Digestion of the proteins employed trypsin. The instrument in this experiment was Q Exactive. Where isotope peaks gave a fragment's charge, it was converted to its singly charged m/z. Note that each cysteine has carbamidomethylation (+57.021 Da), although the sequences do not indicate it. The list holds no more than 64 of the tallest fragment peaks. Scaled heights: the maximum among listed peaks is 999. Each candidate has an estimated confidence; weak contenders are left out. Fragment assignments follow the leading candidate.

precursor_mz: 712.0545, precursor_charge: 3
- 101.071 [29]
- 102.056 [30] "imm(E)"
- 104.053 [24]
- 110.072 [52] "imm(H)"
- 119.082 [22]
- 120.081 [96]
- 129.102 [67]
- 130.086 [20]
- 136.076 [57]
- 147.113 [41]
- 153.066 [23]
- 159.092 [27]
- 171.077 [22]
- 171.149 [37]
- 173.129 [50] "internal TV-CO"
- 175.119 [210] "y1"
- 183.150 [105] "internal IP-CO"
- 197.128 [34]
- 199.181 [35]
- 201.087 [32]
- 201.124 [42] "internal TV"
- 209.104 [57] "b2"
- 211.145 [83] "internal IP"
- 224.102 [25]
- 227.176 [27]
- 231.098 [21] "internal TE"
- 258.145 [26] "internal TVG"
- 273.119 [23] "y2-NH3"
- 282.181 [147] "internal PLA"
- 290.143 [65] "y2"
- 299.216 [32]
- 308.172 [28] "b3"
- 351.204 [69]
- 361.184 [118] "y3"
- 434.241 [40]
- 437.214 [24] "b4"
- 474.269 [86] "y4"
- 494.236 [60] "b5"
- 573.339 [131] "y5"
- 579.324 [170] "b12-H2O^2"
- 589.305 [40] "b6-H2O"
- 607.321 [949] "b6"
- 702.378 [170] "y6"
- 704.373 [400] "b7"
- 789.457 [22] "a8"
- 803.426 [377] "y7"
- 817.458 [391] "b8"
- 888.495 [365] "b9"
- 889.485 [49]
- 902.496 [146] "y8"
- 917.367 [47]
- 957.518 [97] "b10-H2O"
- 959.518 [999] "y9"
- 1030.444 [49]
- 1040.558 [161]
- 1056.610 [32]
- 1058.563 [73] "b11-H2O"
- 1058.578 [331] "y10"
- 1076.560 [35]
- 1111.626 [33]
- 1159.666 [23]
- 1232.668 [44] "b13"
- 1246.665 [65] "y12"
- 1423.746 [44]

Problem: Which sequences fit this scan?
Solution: {"HAVEGIPLASTVGVTEVLADR": 0.99}